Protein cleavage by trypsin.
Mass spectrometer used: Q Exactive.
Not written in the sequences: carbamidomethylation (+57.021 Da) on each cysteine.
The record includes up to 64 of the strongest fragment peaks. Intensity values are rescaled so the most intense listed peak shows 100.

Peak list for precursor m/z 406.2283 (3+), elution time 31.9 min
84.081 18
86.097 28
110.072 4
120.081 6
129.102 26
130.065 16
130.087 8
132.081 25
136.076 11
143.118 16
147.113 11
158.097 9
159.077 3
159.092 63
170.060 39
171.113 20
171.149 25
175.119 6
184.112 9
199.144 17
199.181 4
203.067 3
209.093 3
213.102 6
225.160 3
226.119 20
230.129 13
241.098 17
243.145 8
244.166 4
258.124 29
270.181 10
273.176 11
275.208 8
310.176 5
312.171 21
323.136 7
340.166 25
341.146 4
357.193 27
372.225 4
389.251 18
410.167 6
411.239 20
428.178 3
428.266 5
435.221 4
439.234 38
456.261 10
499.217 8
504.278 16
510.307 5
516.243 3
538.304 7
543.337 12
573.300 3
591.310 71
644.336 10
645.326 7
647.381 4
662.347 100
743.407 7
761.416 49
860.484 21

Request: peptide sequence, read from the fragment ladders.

A precursor at m/z 406.2283 with charge 3+ means a neutral mass of 1215.663 Da.

y fragments, read from the C-terminus, starting with one water and one proton (19.018):
y1 147.113: +128.095 = K
y2 275.208: +128.095 = K
y3 389.251: +114.043 = N
y4 504.278: +115.027 = D
y5 591.310: +87.032 = S
y6 662.347: +71.037 = A
y7 761.416: +99.069 = V
y8 860.484: +99.068 = V
From the final y ion to the full peptide (MH+): 356.19 = an unresolved gap

In the b series, reading runs from the N-terminus and begins at a proton (1.007):
b2 258.124: +257.117 = perhaps A + W, or E + Q (order unknown)
b3 357.193: +99.069 = V
b4 456.261: +99.068 = V

What the steps support is <gap 257.117>VVVASDNKK; they leave the rest open.

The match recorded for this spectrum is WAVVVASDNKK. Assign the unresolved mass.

The gap of 257.117 is WA, calculated 257.116.
Peptide mass: 1215.661 Da (calculated).

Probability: 99%
Labelled peaks: 147.113 y1; 275.208 y2; 389.251 y3; 504.278 y4; 591.310 y5; 662.347 y6; 761.416 y7; 860.484 y8; 258.124 b2; 357.193 b3; 456.261 b4; 129.102 y1-H2O; 130.087 y1-NH3; 372.225 y3-NH3; 573.300 y5-H2O; 644.336 y6-H2O; 645.326 y6-NH3; 743.407 y7-H2O; 230.129 a2; 428.266 a4; 143.118 AV-CO internal; 159.077 AS internal; 171.113 AV internal; 171.149 VV-CO internal; 199.144 VV internal; 203.067 SD internal; 243.145 NK internal; 270.181 AVV internal; 84.081 immonium K-NH3; 159.092 immonium W